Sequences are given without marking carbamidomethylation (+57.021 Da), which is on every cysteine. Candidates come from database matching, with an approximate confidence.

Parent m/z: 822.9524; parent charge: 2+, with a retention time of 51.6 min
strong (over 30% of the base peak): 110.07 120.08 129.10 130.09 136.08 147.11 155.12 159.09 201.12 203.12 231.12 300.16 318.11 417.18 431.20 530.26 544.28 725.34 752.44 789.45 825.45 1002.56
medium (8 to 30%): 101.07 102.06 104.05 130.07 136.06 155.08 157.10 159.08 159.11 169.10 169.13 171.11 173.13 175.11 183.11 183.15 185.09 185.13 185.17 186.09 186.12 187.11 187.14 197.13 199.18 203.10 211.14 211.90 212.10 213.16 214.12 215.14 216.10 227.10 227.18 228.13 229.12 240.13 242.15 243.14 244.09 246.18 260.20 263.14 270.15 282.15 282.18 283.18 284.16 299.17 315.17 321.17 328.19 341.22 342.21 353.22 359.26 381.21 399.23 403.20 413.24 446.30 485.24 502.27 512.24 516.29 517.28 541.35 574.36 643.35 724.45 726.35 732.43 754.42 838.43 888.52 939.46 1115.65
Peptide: VMADLINVGGTQSVIK
Posterior probability: 0.99
PTMs: none; Precursor error: -0.8 ppm; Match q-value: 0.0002; Observed mass: 1643.890 Da; Cleavage: one end was not made by the enzyme; Residues whose order the peaks leave open: V1-M2, A3-D4, G10-T11
Annotated peaks: 203.12 = a2 | 789.45 = y8 | 231.12 = b2 | 1002.56 = y10 | 318.11 = internal-MAD | 130.09 = y1-NH3 | 147.11 = y1 | 129.10 = y1-H2O | 417.18 = b4 | 431.20 = internal-MADL | 300.16 = internal-ADL | 530.26 = b5 | 1115.65 = y11 | 888.52 = y9 | 502.27 = a5 | 260.20 = y2 | 216.10 = internal-GGT | 446.30 = y4 | 101.07 = Imm-Q | 104.05 = Imm-M | 732.43 = y7 | 359.26 = y3 | 214.12 = internal-VGG | 643.35 = b6 | 315.17 = internal-QSV | 413.24 = internal-ADLI | 574.36 = y5

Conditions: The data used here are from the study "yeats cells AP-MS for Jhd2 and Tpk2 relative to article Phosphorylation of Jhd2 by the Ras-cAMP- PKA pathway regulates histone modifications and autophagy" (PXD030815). The sample material stems from Saccharomyces cerevisiae. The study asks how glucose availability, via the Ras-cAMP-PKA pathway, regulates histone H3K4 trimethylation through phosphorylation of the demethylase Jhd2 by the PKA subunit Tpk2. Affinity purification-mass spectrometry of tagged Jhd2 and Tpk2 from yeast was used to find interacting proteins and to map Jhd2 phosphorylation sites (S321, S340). Experimental condition: material: affinity-purified protein complexes from cell lysate; medium: YPD rich medium; time: grown to OD600 1.0; extract: anti-FLAG or IgG bead affinity purification, on-bead trypsin digest. The enzyme used for digestion was trypsin. The spectra come from Q Exactive HF, and fragmentation was by HCD.